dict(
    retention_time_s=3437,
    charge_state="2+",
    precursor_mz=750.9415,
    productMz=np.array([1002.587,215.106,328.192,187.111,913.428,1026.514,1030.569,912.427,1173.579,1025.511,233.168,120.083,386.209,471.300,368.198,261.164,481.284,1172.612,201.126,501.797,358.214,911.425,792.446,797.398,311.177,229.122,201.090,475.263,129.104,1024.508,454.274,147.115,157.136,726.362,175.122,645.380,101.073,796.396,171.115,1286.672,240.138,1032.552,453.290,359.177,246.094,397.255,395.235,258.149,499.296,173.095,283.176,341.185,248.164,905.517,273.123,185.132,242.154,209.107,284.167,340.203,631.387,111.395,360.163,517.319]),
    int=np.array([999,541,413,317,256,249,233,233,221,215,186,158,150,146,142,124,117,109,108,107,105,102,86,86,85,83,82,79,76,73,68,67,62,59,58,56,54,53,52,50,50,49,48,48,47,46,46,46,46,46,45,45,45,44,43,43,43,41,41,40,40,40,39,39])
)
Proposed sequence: LGSAGLPLFQTQLR, confident
Formula: C68H113N19O19
Precursor mass error: +14.9 ppm
Explained intensity: 34%
Protein: 2-succinylbenzoate--CoA ligase (menE, A0A291KHQ6)
Species: Brochothrix thermosphacta
Precursor neutral mass: 1499.868 Da
Residues the ladder does not order: L1-G2, A4-G5, P7-L8, T11-L13
Fragment annotation: {"175.122": "y1", "517.319": "y4", "645.380": "y5", "792.446": "y6", "1002.587": "y8", "501.797": "y8++", "171.115": "b2", "258.149": "b3", "386.209": "b5", "499.296": "b6", "240.138": "b3-H2O", "311.177": "b4-H2O", "368.198": "b5-H2O", "481.284": "b6-H2O", "358.214": "a5", "471.300": "a6", "242.154": "AGL internal", "273.123": "GSAG internal", "101.073": "Imm-Q", "120.083": "Imm-F"}

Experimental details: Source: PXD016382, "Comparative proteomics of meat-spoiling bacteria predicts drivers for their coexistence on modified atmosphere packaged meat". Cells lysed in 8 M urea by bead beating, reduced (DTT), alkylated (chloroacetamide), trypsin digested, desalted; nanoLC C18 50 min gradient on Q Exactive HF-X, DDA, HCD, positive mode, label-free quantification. Experimental condition: material: bacterial cells; medium: meat simulation medium; time: exponential growth phase. Proteins were proteolysed with trypsin. Data were collected with HCD fragmentation on Q Exactive HF-X.